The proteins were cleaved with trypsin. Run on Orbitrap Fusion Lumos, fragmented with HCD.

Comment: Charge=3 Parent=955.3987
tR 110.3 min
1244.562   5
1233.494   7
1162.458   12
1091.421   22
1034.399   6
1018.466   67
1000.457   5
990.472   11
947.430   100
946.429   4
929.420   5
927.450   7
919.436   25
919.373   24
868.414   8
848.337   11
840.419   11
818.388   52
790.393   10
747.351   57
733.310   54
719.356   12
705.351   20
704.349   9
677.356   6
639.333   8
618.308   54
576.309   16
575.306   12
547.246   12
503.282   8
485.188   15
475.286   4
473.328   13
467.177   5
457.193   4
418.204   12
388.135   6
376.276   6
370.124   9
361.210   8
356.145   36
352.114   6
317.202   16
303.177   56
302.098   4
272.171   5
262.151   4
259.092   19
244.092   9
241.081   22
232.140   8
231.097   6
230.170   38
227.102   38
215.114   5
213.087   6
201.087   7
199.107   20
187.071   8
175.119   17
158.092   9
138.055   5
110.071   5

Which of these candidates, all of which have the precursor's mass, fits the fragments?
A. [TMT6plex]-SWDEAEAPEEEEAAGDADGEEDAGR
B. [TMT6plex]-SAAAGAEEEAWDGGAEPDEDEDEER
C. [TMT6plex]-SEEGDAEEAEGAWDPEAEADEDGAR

A, namely [TMT6plex]-SWDEAEAPEEEEAAGDADGEEDAGR.

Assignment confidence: 99%
Explained peaks:
  947.430 b6
  1018.466 b7
  747.351 b4
  303.177 y3
  618.308 b3
  733.310 y7
  818.388 b5
  230.170 tag ion
  227.102 PE internal
  356.145 PEE internal
  919.436 a6
  919.373 y9
  1091.421 y11
  241.081 EE-18 internal
  199.107 PE-28 internal
  259.092 EE internal
  175.119 y1
  317.202 b1
  485.188 PEEE internal
  1162.458 y12
  719.356 a4
  418.204 y4
  547.246 y5
  990.472 a7
  848.337 y8
  790.393 a5
  244.092 AGD internal
  158.092 y1-17
  370.124 EEE-18 internal
  232.140 y2
  187.071 DA internal
  503.282 b2
  201.087 EA internal
  1233.494 y13
  231.097 EE-28 internal
  388.135 EEE internal
  1034.399 y10
  1000.457 b7-18
  1244.562 b9
  215.114 y2-17
  929.420 b6-18
  475.286 a2
  302.098 DAD internal